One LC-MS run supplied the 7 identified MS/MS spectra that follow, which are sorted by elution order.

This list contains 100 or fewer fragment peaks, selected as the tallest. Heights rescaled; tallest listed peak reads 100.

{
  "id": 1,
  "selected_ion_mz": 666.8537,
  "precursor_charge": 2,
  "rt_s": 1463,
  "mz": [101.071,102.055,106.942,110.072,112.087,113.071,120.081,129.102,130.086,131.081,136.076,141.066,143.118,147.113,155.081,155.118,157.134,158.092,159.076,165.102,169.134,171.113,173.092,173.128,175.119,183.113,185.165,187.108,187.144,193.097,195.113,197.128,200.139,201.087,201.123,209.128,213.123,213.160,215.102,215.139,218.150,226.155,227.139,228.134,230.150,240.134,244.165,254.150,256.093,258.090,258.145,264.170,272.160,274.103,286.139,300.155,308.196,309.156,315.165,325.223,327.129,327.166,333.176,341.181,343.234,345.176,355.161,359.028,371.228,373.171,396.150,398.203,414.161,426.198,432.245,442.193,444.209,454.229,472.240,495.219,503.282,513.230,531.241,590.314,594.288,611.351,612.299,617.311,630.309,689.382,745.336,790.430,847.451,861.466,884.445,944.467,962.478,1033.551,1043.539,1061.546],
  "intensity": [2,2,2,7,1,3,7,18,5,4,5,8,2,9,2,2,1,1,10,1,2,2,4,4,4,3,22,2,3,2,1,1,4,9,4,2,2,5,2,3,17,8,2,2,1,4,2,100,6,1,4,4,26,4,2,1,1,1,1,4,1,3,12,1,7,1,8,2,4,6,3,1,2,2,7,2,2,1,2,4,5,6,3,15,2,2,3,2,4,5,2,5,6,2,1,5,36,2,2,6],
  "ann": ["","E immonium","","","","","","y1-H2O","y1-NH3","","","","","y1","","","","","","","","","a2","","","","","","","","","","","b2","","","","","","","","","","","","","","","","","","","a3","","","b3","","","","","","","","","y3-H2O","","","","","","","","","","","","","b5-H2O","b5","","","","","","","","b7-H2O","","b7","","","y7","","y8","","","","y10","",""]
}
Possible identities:
#1 AEVTAASVENTIK - 0.90

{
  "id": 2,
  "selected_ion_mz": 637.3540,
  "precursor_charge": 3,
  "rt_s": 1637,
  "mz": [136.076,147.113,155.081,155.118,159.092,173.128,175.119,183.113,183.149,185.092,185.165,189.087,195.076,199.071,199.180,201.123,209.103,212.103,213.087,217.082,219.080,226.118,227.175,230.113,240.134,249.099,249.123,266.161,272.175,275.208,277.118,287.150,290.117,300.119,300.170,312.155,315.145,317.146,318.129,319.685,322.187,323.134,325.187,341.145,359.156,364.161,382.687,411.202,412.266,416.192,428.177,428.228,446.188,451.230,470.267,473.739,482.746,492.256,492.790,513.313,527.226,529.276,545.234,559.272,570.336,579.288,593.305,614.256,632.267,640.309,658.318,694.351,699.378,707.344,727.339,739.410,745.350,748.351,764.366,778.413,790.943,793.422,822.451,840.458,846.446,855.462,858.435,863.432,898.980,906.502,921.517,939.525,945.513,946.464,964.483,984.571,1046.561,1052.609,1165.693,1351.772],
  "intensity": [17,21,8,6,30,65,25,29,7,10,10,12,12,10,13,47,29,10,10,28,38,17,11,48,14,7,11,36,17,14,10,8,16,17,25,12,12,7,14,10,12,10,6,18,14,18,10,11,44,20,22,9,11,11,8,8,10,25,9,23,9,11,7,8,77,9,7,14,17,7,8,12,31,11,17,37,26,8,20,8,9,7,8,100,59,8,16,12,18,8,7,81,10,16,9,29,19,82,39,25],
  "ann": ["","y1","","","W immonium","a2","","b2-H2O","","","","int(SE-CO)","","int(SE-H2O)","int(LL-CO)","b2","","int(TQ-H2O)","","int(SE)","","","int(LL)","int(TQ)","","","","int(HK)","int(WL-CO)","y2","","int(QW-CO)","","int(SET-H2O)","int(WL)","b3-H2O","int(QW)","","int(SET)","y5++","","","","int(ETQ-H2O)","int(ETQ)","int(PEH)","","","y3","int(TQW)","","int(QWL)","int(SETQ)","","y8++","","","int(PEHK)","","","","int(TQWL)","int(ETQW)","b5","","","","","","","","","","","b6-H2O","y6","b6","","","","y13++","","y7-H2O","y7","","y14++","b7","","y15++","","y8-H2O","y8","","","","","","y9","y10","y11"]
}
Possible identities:
#1 ISETQWLLVTTPEHKK - 0.99

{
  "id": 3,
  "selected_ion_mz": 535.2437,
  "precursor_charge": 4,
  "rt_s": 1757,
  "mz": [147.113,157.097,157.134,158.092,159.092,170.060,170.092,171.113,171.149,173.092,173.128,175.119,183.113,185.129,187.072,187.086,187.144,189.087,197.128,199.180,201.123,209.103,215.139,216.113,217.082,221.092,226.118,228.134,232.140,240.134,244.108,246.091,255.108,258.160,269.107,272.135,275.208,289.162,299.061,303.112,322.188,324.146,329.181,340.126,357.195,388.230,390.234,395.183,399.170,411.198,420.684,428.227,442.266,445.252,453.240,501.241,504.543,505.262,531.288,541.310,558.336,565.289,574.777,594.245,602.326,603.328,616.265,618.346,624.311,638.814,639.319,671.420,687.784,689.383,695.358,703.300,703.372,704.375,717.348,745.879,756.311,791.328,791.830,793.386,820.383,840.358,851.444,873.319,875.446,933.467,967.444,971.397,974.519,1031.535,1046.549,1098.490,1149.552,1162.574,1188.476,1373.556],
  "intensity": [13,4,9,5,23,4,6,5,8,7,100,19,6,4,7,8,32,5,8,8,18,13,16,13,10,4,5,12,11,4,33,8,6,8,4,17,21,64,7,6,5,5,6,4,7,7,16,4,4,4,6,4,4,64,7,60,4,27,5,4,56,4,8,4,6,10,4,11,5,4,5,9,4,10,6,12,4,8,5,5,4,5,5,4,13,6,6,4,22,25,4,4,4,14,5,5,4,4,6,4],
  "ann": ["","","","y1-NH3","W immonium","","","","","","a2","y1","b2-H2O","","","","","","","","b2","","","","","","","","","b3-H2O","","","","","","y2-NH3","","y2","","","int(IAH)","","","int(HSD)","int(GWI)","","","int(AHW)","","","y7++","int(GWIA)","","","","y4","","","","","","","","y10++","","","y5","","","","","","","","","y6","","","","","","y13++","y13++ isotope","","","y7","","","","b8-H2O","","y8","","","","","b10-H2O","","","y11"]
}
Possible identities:
#1 TVGWIAHWSEMHSDPDNR - 0.99
Probably mixed in: YGLQKDDIIIGVNR, 3+, precursor 535.30. Ions: b2 221.092, y3 388.230, y4 445.252, y5 558.336, y6 671.420, b7 820.383, b9 1046.549

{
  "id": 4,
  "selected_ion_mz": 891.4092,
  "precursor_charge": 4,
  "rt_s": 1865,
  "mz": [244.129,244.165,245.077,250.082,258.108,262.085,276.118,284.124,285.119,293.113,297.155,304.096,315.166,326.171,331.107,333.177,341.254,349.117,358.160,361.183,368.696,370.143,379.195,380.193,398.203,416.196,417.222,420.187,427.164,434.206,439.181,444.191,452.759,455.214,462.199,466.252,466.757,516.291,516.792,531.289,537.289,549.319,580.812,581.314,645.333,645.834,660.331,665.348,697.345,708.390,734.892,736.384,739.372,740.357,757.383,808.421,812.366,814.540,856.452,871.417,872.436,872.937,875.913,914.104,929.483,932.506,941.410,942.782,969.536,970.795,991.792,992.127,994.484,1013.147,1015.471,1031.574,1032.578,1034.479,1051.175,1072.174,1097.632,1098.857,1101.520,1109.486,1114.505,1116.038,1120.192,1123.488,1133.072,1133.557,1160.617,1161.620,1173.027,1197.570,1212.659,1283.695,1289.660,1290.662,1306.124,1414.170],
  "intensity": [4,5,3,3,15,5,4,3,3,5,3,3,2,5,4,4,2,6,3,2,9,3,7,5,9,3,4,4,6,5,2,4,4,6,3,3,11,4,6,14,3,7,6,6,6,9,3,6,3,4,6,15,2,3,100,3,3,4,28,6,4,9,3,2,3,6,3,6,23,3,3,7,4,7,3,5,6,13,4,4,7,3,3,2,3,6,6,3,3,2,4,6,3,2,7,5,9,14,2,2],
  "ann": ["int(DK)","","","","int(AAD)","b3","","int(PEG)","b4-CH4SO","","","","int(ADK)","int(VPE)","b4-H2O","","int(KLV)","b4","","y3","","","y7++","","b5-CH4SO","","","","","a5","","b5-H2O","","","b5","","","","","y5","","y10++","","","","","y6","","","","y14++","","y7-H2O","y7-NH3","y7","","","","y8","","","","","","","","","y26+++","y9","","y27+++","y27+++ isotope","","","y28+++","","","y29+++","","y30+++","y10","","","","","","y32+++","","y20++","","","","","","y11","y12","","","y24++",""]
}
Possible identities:
#1 GM(ox)GSLGAM(ox)SQGSSDRYFQSDNAADKLVPEGIEGR - 0.99
Probably mixed in: RATHAQAPVVEEPEVELEDEYEQ, 3+, precursor 890.08. Ions: y2 276.118, y3 439.181, b4 466.252, b5 537.289, b6 665.348, b7 736.384, b9 932.506, b10 1031.574, b11 1160.617, b12 1289.660

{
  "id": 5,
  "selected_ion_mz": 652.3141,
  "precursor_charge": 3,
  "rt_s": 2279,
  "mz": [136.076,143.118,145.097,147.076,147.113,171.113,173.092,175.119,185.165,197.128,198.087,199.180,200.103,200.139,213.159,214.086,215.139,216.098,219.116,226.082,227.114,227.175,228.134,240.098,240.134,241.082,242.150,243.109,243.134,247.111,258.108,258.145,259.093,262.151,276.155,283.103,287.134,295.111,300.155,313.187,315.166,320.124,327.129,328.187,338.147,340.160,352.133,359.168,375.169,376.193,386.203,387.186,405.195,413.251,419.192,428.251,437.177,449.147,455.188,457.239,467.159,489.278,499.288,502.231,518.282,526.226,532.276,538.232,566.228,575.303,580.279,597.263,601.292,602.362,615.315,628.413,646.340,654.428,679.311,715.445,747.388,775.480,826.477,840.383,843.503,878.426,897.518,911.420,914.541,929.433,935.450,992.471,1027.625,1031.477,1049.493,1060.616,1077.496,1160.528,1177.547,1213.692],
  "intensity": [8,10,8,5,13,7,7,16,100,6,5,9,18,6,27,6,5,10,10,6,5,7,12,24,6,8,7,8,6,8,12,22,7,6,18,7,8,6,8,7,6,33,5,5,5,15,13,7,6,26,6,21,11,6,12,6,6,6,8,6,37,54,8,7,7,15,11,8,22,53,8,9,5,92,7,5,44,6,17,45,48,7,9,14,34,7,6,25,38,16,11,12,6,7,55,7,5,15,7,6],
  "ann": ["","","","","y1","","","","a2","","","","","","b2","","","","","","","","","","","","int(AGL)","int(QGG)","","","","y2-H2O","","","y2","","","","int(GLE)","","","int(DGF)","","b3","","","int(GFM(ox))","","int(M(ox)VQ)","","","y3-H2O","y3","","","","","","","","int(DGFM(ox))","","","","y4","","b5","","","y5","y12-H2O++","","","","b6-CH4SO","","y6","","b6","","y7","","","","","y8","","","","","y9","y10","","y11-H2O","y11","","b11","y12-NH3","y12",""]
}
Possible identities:
#1 VIDGFM(ox)VQGGGMTAGLEEK - 0.99
Probably mixed in: EQSQAAKDAIAQILINSR, 3+, precursor 652.69. Ions: y1 175.119, b2 258.108, y2 262.151, y3 376.193, y4 489.278, y5 602.362, y6 715.445, y7 843.503, y8 914.541, b9 929.433, y9 1027.625, y11 1213.692

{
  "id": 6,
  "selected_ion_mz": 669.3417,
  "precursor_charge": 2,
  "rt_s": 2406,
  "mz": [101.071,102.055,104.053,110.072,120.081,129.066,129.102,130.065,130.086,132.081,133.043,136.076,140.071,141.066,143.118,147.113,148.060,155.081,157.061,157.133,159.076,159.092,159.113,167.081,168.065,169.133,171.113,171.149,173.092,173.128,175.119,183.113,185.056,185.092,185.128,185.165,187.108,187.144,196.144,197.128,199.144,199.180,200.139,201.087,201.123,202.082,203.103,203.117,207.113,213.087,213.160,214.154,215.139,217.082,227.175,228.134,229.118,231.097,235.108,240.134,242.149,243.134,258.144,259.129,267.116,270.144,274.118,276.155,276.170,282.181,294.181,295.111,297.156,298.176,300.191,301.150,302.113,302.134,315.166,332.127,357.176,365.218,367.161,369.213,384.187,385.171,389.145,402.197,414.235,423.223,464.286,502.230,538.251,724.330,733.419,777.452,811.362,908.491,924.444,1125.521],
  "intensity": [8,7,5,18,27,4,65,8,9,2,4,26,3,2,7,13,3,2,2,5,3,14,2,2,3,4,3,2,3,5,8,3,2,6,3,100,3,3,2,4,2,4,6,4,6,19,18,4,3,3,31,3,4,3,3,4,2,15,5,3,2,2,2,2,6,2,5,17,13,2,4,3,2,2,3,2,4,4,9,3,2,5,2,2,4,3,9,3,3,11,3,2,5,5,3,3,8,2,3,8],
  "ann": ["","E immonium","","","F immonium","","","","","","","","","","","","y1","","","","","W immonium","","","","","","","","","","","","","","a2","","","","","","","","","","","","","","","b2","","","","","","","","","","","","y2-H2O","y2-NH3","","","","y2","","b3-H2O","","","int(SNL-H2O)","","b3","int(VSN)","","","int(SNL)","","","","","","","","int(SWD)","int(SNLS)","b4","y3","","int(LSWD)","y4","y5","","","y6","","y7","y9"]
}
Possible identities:
#1 LVSNLSWDFKE - 0.99
Probably mixed in: TEAEMAELVAFK, 2+, precursor 669.83. Ions: y1 147.113, b2 231.097, y2 294.181, b3 302.134, y3 365.218, y4 464.286, y7 777.452, y8 908.491

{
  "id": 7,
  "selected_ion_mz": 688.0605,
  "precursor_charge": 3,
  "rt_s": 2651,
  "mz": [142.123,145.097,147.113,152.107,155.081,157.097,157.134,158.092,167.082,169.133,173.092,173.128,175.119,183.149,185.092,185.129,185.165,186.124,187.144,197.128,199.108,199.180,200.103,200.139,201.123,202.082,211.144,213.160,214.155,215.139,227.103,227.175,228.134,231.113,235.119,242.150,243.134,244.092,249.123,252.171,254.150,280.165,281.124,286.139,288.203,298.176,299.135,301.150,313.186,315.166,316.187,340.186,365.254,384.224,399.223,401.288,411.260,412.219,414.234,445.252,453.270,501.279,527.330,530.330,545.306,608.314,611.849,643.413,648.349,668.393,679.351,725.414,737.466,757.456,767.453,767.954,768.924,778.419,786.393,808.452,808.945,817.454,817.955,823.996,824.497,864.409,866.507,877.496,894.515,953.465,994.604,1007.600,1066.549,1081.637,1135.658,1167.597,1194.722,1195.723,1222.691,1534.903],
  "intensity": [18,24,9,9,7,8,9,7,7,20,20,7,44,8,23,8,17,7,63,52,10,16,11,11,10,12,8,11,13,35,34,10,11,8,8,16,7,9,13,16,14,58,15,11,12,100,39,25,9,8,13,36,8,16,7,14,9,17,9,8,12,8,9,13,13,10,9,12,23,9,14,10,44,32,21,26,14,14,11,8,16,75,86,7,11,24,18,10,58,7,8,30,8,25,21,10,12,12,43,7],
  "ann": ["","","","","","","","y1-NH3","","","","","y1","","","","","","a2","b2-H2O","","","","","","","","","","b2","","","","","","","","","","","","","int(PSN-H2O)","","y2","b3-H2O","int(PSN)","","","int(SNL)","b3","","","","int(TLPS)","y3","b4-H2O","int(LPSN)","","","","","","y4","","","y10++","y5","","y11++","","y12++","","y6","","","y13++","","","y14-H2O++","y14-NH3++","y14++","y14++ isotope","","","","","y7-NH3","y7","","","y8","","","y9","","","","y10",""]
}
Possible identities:
#1 LTTLPSNLSQLHNLELLR - 0.99
Probably mixed in: TAQILPEIISKEPLGPVVR, 3+, precursor 687.41. Ions: b2 173.092, b3 301.150, b4 414.234, y5 527.330, y7 737.466, y8 866.507, y9 994.604, y10 1081.637, y11 1194.722

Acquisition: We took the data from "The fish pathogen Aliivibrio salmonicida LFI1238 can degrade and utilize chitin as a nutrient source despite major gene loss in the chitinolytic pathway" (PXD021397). The material is from Aliivibrio salmonicida LFI1238. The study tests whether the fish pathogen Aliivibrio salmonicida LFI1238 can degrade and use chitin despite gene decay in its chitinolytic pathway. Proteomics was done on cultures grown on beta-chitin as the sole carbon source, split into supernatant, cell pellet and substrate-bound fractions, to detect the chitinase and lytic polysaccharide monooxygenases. The sample: strain: LFI1238; medium: minimal medium with 1% beta-chitin as sole carbon source; time: mid-exponential phase. For digestion, trypsin was used. MS2 spectra: HCD, acquired on Q Exactive.